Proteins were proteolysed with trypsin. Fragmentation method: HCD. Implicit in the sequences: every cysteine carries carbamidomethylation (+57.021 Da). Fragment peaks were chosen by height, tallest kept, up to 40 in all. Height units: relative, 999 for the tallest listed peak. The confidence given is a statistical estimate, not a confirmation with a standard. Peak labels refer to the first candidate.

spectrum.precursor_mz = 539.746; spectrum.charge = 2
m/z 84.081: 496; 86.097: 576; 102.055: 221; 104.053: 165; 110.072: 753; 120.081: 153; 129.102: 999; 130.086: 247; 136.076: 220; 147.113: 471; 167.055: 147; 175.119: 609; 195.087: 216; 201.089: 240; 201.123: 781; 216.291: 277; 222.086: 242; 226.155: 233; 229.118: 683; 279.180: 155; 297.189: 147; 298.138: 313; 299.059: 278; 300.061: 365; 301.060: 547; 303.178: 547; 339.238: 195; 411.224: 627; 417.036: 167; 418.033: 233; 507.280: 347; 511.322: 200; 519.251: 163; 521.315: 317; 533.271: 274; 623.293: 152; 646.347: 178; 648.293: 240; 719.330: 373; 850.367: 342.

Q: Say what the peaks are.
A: 102.055: Imm-E, 104.053: Imm-M, 175.119: y1, 201.123: a2, 229.118: b2, 303.178: y2, 519.251: y4, 648.293: y5, 719.330: y6, 850.367: y7

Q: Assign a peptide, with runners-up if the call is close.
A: VEMAETDQR
P(correct): 99%
Next best: -

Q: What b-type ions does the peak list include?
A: b2.

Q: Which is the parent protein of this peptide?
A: Ubiquitin carboxyl-terminal hydrolase 47 (Usp47, A0A1L1SV73), residues 463 to 471.

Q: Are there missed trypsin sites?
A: The peptide contains none.